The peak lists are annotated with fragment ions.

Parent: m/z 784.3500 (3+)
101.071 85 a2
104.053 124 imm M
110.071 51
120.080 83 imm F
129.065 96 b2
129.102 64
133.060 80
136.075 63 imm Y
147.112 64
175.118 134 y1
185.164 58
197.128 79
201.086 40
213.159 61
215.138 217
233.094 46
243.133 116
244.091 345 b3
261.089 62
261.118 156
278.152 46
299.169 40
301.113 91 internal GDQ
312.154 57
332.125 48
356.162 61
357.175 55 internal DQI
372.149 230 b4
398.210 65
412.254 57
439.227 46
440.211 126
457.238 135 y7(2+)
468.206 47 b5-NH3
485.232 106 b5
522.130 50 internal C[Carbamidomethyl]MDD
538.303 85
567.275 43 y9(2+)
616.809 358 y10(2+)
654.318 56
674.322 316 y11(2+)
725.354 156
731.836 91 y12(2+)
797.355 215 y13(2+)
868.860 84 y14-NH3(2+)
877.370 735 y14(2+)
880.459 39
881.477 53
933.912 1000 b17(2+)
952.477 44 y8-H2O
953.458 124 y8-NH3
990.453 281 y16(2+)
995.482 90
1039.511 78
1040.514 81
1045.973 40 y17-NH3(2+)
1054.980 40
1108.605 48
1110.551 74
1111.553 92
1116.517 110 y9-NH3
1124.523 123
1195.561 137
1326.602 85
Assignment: AGDQIIC[Carbamidomethyl]MDDVYGGTNRYFR
Posterior probability: 99%
Modified residues: carbamidomethylation on C7
Error: -8.0 ppm
Matched intensity: 64%
Bond coverage: 13 of 19
Protein match: Cystathionine gamma-lyase (CTH, P32929)
Measured neutral mass: 2350.028 Da
Residues the ladder does not order: A1-G2, Y12-G13, G14-R17, Y18-F19
Further peaks fit a co-eluting peptide: EIMAEDDQVFLMK (2+, m/z 784.87): y1 (147.112), b2 (243.133), y2 (278.152), y4 (538.303), y7 (880.459), y8 (995.482), y9 (1124.523), y10 (1195.561), y11 (1326.602)

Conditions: Organism(s): Homo sapiens. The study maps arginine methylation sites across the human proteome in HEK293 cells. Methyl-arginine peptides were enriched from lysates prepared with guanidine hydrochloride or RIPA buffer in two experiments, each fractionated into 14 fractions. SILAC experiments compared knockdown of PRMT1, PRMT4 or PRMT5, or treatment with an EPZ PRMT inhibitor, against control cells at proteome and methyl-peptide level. Protease used: trypsin. Precursor fragmentation: HCD.